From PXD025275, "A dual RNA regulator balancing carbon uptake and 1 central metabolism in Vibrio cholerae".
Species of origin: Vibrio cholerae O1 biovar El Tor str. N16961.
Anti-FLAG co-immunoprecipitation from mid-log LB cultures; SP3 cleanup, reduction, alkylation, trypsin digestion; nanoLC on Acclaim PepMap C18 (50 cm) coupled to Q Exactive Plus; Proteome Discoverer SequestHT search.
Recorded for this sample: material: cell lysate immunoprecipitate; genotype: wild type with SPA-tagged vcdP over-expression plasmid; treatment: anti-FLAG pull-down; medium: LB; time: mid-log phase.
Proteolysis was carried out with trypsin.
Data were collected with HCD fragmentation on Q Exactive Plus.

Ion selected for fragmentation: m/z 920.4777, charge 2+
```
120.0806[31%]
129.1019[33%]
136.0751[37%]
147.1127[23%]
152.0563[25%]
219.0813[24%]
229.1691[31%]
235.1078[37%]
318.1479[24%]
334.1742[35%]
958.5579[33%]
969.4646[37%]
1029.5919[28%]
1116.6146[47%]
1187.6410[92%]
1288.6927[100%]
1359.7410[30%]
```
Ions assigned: y1-H2O+ = 129.1019; Imm-Y = 136.0751; y1+ = 147.1127; b2+ = 235.1078; int. AVM[+15.9949] = 318.1479; b3+ = 334.1742; y9+ = 958.5579; y10+ = 1029.5919; y11+ = 1116.6146; y12+ = 1187.6410; y13+ = 1288.6927; y14+ = 1359.7410
Peptide call: YAVM[+15.9949]ATASAASELQGLLK 99%
Formula: C80H134N20O27S
Explained intensity: 78%
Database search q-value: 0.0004
Taxon: Vibrio cholerae
Neutral mass: 1838.941 Da
Residues whose order the peaks leave open: Y1-A2, A10-L17